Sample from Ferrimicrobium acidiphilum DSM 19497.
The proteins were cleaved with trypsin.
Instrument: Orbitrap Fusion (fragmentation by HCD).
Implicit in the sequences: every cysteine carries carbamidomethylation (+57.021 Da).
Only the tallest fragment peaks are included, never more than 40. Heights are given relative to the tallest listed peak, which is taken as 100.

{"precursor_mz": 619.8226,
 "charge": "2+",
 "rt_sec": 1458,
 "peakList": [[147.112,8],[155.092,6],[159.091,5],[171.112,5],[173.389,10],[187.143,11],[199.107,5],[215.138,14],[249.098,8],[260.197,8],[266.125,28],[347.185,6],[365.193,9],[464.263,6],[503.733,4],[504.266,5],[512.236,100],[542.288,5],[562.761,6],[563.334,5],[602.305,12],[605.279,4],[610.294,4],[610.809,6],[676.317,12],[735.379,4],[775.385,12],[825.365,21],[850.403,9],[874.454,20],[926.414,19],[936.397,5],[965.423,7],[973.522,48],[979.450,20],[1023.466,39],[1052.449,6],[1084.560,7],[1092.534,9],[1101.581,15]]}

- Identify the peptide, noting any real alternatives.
  HQVVVGDDEIK (confident)

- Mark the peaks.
  147.11 -> y(1), 249.10 -> b(2)-NH3, 260.20 -> y(2), 266.13 -> b(2), 347.19 -> b(3)-H2O, 365.19 -> b(3), 464.26 -> b(4), 504.27 -> y(4), 542.29 -> y(10)-H2O++, 563.33 -> b(5), 676.32 -> y(6), 735.38 -> b(7), 775.39 -> y(7), 850.40 -> b(8), 874.45 -> y(8), 973.52 -> y(9), 979.45 -> b(9), 1084.56 -> y(10)-NH3, 1092.53 -> b(10), 1101.58 -> y(10)

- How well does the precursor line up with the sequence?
  m/z (calc) = 619.8224; error = +0.3 ppm.

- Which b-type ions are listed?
  b2, b3, b4, b5, b7, b8, b9 and b10.

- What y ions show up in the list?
  y1, y2, y4, y6, y7, y8, y9 and y10.

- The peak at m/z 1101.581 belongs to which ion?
  m/z 1101.581, ion y(10), the last 10 residues (QVVVGDDEIK), charge 1+.